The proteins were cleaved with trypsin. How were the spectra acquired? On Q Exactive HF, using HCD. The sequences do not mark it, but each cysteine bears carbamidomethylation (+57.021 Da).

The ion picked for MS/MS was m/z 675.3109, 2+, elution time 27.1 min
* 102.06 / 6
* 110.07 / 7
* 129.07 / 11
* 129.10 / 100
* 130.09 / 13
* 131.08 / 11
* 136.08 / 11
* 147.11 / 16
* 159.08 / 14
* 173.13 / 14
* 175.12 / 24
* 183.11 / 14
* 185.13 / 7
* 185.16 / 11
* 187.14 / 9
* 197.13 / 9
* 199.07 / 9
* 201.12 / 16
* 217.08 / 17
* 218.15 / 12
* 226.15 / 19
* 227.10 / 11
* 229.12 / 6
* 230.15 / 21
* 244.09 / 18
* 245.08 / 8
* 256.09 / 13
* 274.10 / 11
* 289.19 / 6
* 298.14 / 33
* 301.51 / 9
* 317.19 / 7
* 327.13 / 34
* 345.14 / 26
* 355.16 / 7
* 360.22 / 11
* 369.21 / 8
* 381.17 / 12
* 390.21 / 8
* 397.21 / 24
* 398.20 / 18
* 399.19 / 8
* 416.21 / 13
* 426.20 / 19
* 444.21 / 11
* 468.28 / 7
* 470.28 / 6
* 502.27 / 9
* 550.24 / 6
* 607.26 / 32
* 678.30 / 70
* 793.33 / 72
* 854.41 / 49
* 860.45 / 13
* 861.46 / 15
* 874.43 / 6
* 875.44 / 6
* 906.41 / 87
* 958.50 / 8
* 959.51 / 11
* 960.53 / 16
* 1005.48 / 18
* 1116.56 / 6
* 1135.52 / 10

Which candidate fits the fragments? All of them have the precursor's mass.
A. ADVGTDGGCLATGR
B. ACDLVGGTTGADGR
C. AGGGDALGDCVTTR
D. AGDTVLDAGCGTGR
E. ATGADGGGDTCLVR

Option D. Matches among the b and y ions: 3 for A, 2 for B, 2 for C, 12 for D and 1 for E.

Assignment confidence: 0.99
Explained peaks:
906.41 → y9
793.33 → y8
678.30 → y7
327.13 → b4-H2O
607.26 → y6
345.14 → b4
175.12 → y1
426.20 → b5-H2O
1005.48 → y10
244.09 → b3
256.09 → internal GDT-H2O
416.21 → a5
129.07 → b2
444.21 → b5
274.10 → internal GDT
390.21 → y4
550.24 → y5